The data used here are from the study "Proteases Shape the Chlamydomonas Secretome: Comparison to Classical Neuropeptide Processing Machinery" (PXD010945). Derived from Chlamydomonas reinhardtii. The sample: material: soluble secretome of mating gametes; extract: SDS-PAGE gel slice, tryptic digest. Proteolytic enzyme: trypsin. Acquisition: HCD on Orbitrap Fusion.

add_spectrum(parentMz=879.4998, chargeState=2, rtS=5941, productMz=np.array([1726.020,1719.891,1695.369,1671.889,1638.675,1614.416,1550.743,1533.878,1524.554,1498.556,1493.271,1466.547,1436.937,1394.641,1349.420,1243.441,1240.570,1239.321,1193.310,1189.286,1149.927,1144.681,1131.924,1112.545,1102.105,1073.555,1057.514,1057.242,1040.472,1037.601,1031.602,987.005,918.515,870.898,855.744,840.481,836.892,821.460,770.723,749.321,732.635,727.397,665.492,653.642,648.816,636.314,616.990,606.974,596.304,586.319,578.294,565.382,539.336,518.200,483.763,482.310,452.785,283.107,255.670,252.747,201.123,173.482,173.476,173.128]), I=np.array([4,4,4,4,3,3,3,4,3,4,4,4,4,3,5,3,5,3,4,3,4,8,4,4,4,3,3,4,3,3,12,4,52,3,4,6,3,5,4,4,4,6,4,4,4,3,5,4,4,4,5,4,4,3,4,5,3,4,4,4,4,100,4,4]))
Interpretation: LGADGSLLLPGPGQPPLR (probable, 90%)
Formula: C79H132N22O23
Theoretical neutral mass: 1756.9836 Da
Matched intensity: 24%
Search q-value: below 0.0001
Source protein: Ribokinase (CHLRE_10g424500v5, A0A2K3D9E8)
Organism: Chlamydomonas reinhardtii
Measured neutral mass: 1756.985 Da
Order taken from the database: L1-L7, G11-Q14, P15-R18
Peaks accounted for:
- y4, 482.310
- y8, 821.460
- y9, 918.515
- y10, 1031.602
- y11, 1144.681
- b8, 727.397
- b9, 840.481
- b7-18, 596.304